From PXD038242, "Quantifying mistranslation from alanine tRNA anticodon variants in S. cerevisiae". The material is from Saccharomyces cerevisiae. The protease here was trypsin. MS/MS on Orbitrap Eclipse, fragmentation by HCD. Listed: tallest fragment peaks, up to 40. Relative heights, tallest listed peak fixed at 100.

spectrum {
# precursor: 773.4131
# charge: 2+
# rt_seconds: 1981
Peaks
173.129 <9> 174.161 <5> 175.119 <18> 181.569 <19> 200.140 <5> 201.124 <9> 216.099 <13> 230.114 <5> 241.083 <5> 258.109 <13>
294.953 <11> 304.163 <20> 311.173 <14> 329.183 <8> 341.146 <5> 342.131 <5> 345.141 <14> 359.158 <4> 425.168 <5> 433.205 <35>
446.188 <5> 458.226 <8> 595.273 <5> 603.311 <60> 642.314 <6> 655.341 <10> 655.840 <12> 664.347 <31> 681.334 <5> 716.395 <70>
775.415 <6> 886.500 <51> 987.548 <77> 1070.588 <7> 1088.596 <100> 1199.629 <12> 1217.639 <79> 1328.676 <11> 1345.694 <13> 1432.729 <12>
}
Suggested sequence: LSQETTK[Acetyl]LK[Acetyl]EER (90%)
Modified residues: acetylation on K7 and acetylation on K9
Formula: C65H112N18O25
Calculated mass: 1544.8046 Da
Precursor error: +4.6 ppm
Bond coverage: 11 of 11
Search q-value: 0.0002
Order not shown by the fragments: none
Identified fragments: 173.129 is a2; 175.119 is y1; 201.124 is b2; 216.099 is int SQ; 230.114 is int QE-28; 258.109 is int QE; 304.163 is y2; 311.173 is b3-18; 329.183 is b3; 341.146 is int QET-18; 345.141 is int SQE; 359.158 is int QET; 433.205 is y3; 446.188 is int SQET; 458.226 is b4; 603.311 is y4; 642.314 is b6-18; 664.347 is y10-18(2+); 716.395 is y5; 886.500 is y6; 987.548 is y7; 1070.588 is y8-18; 1088.596 is y8; 1199.629 is y9-18; 1217.639 is y9; 1328.676 is y10-17; 1345.694 is y10; 1432.729 is y11